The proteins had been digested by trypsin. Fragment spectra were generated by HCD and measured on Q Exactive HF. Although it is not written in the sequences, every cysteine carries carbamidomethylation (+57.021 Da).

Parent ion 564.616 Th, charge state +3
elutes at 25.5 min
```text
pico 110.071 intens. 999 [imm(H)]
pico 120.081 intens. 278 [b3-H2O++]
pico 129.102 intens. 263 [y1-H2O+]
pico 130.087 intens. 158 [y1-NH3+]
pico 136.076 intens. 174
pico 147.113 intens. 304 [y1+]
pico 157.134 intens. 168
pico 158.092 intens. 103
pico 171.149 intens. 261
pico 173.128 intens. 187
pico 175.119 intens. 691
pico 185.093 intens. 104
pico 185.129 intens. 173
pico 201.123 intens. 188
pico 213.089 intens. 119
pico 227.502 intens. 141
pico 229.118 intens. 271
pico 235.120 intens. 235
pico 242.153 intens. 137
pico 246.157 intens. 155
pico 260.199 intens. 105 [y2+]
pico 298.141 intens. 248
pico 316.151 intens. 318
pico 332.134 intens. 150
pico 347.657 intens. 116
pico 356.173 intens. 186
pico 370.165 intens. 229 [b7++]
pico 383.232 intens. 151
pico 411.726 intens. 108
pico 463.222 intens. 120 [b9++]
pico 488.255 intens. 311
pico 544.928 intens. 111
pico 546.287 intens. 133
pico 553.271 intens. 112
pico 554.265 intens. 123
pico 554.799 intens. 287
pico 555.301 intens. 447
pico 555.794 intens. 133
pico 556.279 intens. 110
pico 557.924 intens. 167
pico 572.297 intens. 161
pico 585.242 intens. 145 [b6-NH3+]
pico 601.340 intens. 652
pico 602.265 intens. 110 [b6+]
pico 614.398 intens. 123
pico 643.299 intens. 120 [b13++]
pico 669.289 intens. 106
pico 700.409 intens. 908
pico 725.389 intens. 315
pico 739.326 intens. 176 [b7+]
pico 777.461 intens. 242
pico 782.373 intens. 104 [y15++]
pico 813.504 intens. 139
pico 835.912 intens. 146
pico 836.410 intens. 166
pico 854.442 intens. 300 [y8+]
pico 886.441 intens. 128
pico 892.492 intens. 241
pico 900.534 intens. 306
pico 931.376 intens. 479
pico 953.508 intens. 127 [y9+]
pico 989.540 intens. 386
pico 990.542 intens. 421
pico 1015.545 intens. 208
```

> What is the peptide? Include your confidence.
  KGACANHVSTMAGFLK: 99%

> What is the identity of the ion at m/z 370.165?
The peak at m/z 370.165 is b7++: the first 7 residues (KGACANH), charge 2+.

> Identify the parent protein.
Drebrin-like protein (DBNL, A6H7G2), residues 94 to 109.